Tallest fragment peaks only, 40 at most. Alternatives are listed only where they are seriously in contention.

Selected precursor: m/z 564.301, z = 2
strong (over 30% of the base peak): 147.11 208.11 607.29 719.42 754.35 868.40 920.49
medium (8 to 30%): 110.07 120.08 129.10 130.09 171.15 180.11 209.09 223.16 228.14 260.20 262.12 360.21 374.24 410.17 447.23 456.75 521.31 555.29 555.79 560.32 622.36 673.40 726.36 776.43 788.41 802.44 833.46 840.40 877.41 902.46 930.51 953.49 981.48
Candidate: QPS[-18.0106]GGPTFNIK - 45%
Neutral mass: 1126.587 Da
Peaks accounted for: y1 147.11 | y2 260.20 | y3 374.24 | y4 521.31 | y5 622.36 | y6 719.42 | y6++ 360.21 | y7 776.43 | y8 833.46 | b7 607.29 | b8 754.35 | b9 868.40 | b10 981.48 | y1-H2O 129.10 | y1-NH3 130.09 | b2-H2O 208.11 | b2-NH3 209.09 | a8 726.36 | a9 840.40 | a10 953.49 | precursor-H2O++ 555.29 | internal NI 228.14 | internal FN 262.12 | imm. F 120.08 | precursor-H2O++ iso1 555.79

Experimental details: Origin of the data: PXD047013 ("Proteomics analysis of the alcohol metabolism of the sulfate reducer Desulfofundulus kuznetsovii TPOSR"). The material is from Desulfofundulus sp. TPOSR. The study asks which enzymes a newly isolated thermophilic sulfate reducer uses to oxidise methanol, since its methyl transferase operon is incomplete. Cells were grown with sulfate and methanol, ethanol or lactate as electron donor, in medium with or without cobalt and vitamin B12, and whole-cell proteomes were compared by label-free quantification. Sample details: strain: TPOSR (DSM 110707); genome: GCF_011393055.1; material: cells; treatment: lactate (20 mM) as electron donor; time: mid-exponential phase. Proteolysis was carried out with trypsin. Instrument and fragmentation method: Orbitrap Exploris 480, HCD.